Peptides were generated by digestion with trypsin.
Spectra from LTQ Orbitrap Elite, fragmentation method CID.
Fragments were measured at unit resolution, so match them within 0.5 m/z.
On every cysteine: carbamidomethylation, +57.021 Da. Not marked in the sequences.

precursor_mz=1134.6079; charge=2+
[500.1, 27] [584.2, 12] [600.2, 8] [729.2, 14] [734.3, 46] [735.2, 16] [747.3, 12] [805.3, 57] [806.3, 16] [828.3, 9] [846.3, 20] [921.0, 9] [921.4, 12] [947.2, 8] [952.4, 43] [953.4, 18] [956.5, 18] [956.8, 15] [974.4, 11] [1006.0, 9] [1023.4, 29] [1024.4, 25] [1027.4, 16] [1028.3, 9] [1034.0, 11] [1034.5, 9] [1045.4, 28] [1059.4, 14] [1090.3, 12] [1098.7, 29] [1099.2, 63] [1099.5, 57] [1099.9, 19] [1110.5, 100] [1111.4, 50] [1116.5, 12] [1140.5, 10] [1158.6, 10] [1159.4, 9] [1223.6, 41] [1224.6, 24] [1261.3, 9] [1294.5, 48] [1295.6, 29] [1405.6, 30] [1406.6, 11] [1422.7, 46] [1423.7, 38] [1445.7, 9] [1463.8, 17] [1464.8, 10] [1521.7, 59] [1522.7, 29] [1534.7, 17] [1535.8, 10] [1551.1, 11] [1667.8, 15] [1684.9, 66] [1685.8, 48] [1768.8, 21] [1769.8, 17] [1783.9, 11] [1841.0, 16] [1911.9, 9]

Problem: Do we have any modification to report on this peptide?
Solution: Nope.

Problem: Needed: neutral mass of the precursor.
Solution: 2267.201 Da, calculated as (m/z − 1.00728) × 2.

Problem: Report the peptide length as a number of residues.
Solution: It contains 23 residues.

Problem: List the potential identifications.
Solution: TGVVAGVYVQAISAFAPHPNAAK
Match confidence: 0.99

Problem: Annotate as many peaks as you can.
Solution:
500.1,y5+
734.3,y7+ +PH
805.3,y8+ +A
952.4,y9+ +F
1023.4,y10+ +A
1110.5,y11+ +S
1223.6,y12+ +I
1294.5,y13+ +A
1422.7,y14+ +Q
1521.7,y15+ +V
1684.9,y16+ +Y
1783.9,y17+ +V
1841.0,y18+ +G
921.4,y18++
1911.9,y19+ +A
1006.0,y20++ +V
584.2,b7+
747.3,b8+ +Y
846.3,b9+ +V
974.4,b10+ +Q
1045.4,b11+ +A
1158.6,b12+ +I
1463.8,b15+ +SAF
1534.7,b16+ +A
1768.8,b18+ +PH
1667.8,y16-NH3+
729.2,b8-H2O+
828.3,b9-H2O+
1027.4,b11-H2O+
1140.5,b12-H2O+
1445.7,b15-H2O+
956.5,y19++ or b10-H2O+
735.2,y7+ isotope
806.3,y8+ isotope
953.4,y9+ isotope
1028.3,b11-H2O+ isotope
1111.4,y11+ isotope
1159.4,b12+ isotope
1224.6,y12+ isotope
1295.6,y13+ isotope
1423.7,y14+ isotope
1464.8,b15+ isotope
1522.7,y15+ isotope
1535.8,b16+ isotope
1685.8,y16+ isotope
1769.8,b18+ isotope

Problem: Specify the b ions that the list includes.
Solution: b7, b8, b9, b10, b11, b12, b15, b16 and b18.

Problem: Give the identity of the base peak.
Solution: That peak, m/z 1110.5, is y11+: the last 11 residues (SAFAPHPNAAK), charge 1+.

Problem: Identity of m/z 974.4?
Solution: The m/z 974.4 peak is b10+, meaning the first 10 residues (TGVVAGVYVQ), charge 1+.

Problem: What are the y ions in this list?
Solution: y5, y7, y8, y9, y10, y11, y12, y13, y14, y15, y16, y17, y18, y19 and y20.